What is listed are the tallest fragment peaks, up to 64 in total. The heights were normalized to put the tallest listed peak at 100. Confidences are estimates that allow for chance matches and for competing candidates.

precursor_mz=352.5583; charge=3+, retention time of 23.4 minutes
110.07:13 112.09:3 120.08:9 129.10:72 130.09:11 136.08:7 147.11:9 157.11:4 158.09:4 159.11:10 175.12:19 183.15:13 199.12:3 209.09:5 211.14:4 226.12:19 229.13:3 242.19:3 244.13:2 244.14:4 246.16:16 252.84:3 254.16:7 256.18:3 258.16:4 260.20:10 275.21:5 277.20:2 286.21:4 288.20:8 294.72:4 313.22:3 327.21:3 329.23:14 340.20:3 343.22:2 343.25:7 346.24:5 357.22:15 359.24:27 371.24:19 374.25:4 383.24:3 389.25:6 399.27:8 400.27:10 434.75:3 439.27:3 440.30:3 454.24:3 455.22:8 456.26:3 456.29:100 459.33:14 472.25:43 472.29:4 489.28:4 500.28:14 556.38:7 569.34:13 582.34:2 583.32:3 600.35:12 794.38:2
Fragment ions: 129.10: y1-H2O, 371.24: b3, 500.28: b4, 459.33: y4, 130.09: y1-NH3, 147.11: y1, 343.25: a3, 556.38: y5, 346.24: y3, 275.21: y2, 472.29: a4, 258.16: b2, 112.09: R-NH3 immonium
Likeliest peptide: RTLEPLAKK
Certainty: 0.90
Modified residues: none
Monoisotopic mass: 1054.6499 Da
Mass error: +3.0 ppm
Matched intensity: 26%
Backbone bonds with an ion: 7 of 8
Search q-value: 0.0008
Measured neutral mass: 1054.653 Da

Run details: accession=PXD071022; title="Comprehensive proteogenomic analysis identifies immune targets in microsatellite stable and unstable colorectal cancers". Sample source (organism): Homo sapiens. Experimental condition: material: primary tumor tissue (colon); clinical group: colorectal adenocarcinoma; extract: HLA class I peptides (W6/32 immunoprecipitation). A protease was not used on the sample before the peptides were measured. Instrument of acquisition: Orbitrap Ascend.